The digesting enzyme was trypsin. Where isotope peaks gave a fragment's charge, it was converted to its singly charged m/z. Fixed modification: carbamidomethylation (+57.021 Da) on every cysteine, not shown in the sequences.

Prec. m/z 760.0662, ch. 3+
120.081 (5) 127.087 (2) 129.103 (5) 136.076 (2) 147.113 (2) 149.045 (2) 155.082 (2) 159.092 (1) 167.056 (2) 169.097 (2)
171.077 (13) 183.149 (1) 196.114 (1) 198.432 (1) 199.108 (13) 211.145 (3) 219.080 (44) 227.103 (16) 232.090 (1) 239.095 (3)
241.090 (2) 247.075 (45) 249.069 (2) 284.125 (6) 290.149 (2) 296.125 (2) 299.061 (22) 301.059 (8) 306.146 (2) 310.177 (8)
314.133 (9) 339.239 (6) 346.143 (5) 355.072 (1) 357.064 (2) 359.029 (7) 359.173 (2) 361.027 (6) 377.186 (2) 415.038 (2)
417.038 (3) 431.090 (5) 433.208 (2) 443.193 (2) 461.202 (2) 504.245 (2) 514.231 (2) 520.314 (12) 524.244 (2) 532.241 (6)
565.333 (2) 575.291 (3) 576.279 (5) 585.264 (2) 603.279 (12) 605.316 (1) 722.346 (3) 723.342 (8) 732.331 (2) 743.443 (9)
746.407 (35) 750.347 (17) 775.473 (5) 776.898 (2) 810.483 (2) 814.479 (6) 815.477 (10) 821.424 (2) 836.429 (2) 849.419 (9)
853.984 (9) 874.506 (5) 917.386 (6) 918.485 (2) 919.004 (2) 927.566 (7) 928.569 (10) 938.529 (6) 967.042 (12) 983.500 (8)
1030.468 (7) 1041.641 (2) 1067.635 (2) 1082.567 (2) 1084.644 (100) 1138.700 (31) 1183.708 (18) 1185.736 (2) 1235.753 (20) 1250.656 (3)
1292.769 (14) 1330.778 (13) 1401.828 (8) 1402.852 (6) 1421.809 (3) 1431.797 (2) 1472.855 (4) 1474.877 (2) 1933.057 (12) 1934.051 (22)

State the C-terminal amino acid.
That is lysine (K).

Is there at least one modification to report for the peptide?
No.

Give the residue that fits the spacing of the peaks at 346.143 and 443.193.
A gap of 97.050 fits proline (P), residue mass 97.053.

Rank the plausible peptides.
DMVPESFAAFVPLKPEPIYK
Probability correct: 99%

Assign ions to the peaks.
120.081 → Imm-F
129.103 → y1-H2O
136.076 → Imm-Y
147.113 → y1
183.149 → internal PL-CO
199.108 → internal PE-CO
211.145 → internal PL
219.080 → a2
227.103 → internal PE
247.075 → b2
290.149 → internal FAA
296.125 → internal PES-H2O
306.146 → internal SFA
310.177 → y2
314.133 → internal PES
339.239 → internal PLK
346.143 → b3
443.193 → b4
461.202 → internal PESF
520.314 → y4
532.241 → internal PESFA
565.333 → internal PLKPE
603.279 → internal PESFAA
746.407 → y6
853.984 → y15++
874.506 → y7
967.042 → y17++
1084.644 → y9
1183.708 → y10
1330.778 → y11
1401.828 → y12
1472.855 → y13
1933.057 → y17
1934.051 → y17 isotope

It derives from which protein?
Nuclear cap-binding protein subunit 1 (LOC113503615, A0A7E5WMW3, Trichoplusia ni), residues 469 to 488.

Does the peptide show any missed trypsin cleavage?
No site was missed.

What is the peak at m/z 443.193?
Peak m/z 443.193 -> b4: the first 4 residues (DMVP), charge 1+.